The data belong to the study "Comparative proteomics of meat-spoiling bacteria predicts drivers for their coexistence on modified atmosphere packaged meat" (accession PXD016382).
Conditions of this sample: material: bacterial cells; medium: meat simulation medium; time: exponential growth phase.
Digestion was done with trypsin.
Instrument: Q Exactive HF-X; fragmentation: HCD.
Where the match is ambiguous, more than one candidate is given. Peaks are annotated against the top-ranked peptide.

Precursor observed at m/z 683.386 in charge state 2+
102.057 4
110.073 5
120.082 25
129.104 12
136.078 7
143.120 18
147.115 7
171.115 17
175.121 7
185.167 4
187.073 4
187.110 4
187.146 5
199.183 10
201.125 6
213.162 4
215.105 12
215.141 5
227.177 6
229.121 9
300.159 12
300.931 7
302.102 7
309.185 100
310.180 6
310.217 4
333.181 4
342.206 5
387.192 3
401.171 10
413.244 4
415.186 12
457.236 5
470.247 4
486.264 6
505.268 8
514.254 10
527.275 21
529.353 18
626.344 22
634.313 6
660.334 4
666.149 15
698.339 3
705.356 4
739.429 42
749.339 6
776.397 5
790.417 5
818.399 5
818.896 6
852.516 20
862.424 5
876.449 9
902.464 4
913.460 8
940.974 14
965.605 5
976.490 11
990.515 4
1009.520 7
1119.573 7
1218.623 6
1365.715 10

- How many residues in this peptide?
  It has 13 residues.

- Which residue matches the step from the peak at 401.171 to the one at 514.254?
  gap=113.083; residue=leucine or isoleucine (L/I); residue mass=113.084

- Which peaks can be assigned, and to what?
  175.121 (y1), 470.247 (y4), 527.275 (y5), 626.344 (y6), 739.429 (y7), 852.516 (y8), 965.605 (y9), 215.105 (b2), 401.171 (b4), 514.254 (b5), 187.110 (a2), 486.264 (a5), 302.102 (internal DAD), 342.206 (internal DLI), 413.244 (internal ADLI), 415.186 (internal DADL), 110.073 (immonium H)

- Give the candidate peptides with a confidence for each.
  #1 VDADLIIVGAHSR [99%]
Likely also present: VAEGDTIFVEKLDATEGEK, charge 3, m/z 684.35; its peaks: 147.115 (y1), 171.115 (b2), 300.159 (b3), 333.181 (y3), 634.313 (y6), 749.339 (y7), 862.424 (y8), 990.515 (y9)